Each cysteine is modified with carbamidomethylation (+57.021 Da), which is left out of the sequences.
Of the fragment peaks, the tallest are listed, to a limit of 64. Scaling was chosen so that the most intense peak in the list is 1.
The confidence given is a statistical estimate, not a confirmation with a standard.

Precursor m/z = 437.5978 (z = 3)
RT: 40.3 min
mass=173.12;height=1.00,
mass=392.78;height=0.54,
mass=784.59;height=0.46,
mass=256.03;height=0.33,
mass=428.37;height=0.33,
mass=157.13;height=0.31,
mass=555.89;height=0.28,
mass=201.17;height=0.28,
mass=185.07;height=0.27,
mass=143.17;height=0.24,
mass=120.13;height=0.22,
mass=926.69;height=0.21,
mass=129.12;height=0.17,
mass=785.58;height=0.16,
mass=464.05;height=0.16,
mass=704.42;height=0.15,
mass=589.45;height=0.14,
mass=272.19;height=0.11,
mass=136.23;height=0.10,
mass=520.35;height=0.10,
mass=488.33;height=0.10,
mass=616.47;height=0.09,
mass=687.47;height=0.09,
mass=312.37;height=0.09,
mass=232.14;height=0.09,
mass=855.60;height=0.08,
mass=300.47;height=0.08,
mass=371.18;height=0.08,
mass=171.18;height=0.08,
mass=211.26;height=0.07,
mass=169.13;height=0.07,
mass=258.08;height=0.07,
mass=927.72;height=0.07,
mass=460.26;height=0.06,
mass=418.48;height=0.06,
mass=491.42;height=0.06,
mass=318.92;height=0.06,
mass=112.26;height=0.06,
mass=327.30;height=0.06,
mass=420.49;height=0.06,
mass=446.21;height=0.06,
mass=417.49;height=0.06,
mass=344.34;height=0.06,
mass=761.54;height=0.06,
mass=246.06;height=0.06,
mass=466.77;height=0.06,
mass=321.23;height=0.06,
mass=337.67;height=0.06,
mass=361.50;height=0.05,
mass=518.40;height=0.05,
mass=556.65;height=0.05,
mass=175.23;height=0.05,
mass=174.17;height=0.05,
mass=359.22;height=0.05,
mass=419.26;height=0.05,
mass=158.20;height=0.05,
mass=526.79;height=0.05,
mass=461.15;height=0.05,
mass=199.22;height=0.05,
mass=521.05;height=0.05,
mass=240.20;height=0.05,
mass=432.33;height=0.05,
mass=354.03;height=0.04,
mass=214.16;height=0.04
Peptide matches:
#1 SLAIAAPAKEALR [secure]
Modifications: none; Theoretical neutral mass: 1309.7718 Da; Precursor error: -0.2 ppm; Cleavages seen: 10 of 12; Measured neutral mass: 1309.772 Da; Order not shown by the fragments: S1-L2, A11-L12
Fragment ions: 173.12 = a2, 392.78 = y7++, 784.59 = y7, 428.37 = y8++, 157.13 = y1-H2O, 555.89 = y11++, 201.17 = b2, 926.69 = y9, 785.58 = y7 isotope, 464.05 = y9++, 272.19 = b3, 520.35 = y10++, 488.33 = y4, 616.47 = y5, 687.47 = y6, 855.60 = y8, 927.72 = y9 isotope, 344.34 = y6++, 175.23 = y1, 359.22 = y3

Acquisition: Taxonomy: Methylorubrum extorquens PA1. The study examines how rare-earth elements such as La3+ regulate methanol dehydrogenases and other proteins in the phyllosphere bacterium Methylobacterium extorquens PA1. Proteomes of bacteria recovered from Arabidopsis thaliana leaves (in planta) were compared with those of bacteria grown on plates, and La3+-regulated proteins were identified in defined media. Sample conditions: strain: PA1; material: bacterial cells. enzyme=trypsin. The fragmentation method was HCD, and the measurements were made on Orbitrap Fusion. MS2 resolution: low (0.5 m/z tolerance).